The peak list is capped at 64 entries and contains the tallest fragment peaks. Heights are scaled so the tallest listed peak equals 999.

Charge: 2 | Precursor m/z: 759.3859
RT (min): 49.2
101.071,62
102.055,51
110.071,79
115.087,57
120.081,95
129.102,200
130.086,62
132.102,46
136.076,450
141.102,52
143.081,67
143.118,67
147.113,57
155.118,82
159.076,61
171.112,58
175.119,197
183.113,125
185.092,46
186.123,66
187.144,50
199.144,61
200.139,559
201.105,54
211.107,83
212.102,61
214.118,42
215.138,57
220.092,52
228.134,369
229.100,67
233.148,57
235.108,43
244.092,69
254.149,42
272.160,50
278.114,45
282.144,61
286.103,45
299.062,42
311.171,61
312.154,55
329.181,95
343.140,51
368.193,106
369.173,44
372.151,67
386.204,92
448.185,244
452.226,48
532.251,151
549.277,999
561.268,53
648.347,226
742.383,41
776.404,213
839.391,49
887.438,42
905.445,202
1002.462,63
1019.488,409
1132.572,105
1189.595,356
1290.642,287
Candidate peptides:
* NLTGLNEQVPNYR, 99%
Molecular formula: C65H104N20O22
Calculated monoisotopic mass: 1516.7634 Da
Share of listed intensity explained: 75%
Cleavages seen: 10 of 12
Neutral mass: 1516.757 Da
Peptide ends: one end was not made by the enzyme
Peak assignments: 101.071 = Q immonium, 102.055 = E immonium, 136.076 = Y immonium, 143.118 = internal-GL-CO, 159.076 = internal-TG, 171.112 = internal-GL, 175.119 = y1, 187.144 = internal-LT-CO, 200.139 = a2, 211.107 = b2-NH3, 212.102 = internal-PN, 215.138 = internal-LT, 228.134 = b2, 244.092 = internal-NE, 254.149 = internal-LTG-H2O, 272.160 = internal-LTG, 278.114 = internal-NY, 311.171 = b3-H2O, 312.154 = b3-NH3, 329.181 = b3, 368.193 = b4-H2O, 369.173 = b4-NH3, 372.151 = internal-NEQ, 386.204 = b4, 452.226 = y3, 532.251 = y4-NH3, 549.277 = y4, 648.347 = y5, 776.404 = y6, 887.438 = y7-H2O, 905.445 = y7, 1002.462 = y8-NH3, 1019.488 = y8, 1132.572 = y9, 1189.595 = y10, 1290.642 = y11

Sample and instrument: Sample species: Drosophila melanogaster. The digest was prepared with trypsin. Spectra were recorded on Q Exactive using HCD fragmentation.